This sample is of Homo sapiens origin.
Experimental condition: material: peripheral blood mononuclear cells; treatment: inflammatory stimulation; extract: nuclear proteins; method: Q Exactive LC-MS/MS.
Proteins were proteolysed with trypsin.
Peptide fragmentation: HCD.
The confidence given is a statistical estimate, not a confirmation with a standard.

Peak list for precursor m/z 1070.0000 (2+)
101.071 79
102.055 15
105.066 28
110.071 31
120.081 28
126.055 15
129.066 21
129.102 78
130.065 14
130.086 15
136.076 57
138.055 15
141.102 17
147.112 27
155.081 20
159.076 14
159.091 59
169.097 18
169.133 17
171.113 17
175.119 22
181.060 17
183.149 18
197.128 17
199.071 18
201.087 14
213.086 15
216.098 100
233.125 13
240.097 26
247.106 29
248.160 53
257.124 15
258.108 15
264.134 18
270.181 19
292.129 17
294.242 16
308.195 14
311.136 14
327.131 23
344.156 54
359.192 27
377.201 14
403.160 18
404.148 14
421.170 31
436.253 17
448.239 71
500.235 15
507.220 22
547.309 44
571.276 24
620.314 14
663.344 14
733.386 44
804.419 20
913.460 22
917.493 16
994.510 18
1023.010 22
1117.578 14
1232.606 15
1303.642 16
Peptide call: SQQYEQ[+0.9840]AADAELAWVAETK
Certainty: 0.85
Other contenders: SQQYEQAADAELAWVAETK via the M+1 peak (confidence 0.10)
Molecular formula: C93H139N23O35
Error: +2.4 ppm
Share of listed intensity explained: 62%
Backbone bonds with an ion: 14 of 18
Species: Homo sapiens
Observed mass: 2137.985 Da
Order not shown by the fragments: S1-Q2, E5-A7, A10-E11
Identified fragments, taking the likeliest candidate:
  101.071 Q immonium
  102.055 E immonium
  129.102 y1-H2O
  130.086 y1-NH3
  136.076 Y immonium
  147.112 y1
  159.091 W immonium
  171.113 internal-VA
  199.071 b2-NH3
  201.087 internal-Q[+0.9840]A
  216.098 b2
  248.160 y2
  257.124 internal-QQ
  258.108 internal-AAD
  264.134 internal-QY-CO
  292.129 internal-QY
  327.131 b3-NH3
  344.156 b3
  359.192 y3-H2O
  377.201 y3
  403.160 internal-QYE-H2O
  421.170 internal-QYE
  448.239 y4
  507.220 b4
  547.309 y5
  733.386 y6
  804.419 y7
  917.493 y8
  1117.578 y10
  1232.606 y11
  1303.642 y12